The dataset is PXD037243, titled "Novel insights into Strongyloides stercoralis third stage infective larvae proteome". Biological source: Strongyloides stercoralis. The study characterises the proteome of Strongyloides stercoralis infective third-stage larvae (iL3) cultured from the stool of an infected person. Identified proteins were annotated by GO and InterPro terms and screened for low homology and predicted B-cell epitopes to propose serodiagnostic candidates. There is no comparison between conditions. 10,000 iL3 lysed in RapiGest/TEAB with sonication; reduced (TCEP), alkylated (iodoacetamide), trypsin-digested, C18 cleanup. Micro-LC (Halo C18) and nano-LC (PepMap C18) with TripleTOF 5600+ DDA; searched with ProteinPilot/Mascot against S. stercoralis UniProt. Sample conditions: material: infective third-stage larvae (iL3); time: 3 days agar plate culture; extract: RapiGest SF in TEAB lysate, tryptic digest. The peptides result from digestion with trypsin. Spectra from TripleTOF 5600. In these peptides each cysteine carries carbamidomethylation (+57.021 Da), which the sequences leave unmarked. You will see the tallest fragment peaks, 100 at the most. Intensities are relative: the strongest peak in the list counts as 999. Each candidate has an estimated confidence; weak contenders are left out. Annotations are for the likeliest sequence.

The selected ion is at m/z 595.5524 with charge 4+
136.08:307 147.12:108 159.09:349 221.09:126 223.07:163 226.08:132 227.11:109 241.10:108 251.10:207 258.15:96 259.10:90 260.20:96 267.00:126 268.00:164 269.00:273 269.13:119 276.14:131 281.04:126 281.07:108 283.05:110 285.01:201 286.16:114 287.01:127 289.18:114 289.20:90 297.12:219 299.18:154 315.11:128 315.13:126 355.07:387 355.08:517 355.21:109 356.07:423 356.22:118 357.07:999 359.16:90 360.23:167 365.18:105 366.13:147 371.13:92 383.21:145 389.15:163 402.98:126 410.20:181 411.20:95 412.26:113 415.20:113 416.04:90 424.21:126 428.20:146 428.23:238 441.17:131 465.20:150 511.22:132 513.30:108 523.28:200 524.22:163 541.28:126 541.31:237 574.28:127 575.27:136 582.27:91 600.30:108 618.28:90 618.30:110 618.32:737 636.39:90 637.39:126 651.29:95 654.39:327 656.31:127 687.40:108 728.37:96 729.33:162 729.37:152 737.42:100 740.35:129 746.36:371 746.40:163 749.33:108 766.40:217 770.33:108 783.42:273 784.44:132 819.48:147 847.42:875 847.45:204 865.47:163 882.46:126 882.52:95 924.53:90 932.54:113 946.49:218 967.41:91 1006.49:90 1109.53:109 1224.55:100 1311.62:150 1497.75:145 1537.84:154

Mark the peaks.
618.32  y_6+
746.36  y_7+
847.42  y_8+
424.21  y_8++
946.49  y_9+
1109.53  y_10+
1224.55  y_11+
1311.62  y_12+
656.31  y_12++
749.33  y_13++
315.13  b_3+
654.39  b_6+
783.42  b_7+
600.30  y_6-H2O+
728.37  y_7-H2O+
729.33  y_7-NH3+
365.18  y_7-NH3++
415.20  y_8-H2O++
740.35  y_13-H2O++
226.08  b_2-H2O+
297.12  b_3-H2O+
410.20  b_4-H2O+
411.20  b_4-NH3+
523.28  b_5-H2O+
636.39  b_6-H2O+
766.40  b_7-NH3+
865.47  b_8-NH3+
356.22  internal LLE
366.13  internal SDY
371.13  internal WSD-H2O
389.15  internal WSD
412.26  internal NALL
465.20  internal SDYV
136.08  Imm-Y
159.09  Imm-W

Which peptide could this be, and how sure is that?
1. ENALLLEVWSDYVTQEEAAAK: 99%

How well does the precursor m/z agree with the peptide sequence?
Calculated m/z: 595.5483; error: +6.9 ppm.

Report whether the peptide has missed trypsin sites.
Missed sites: 0.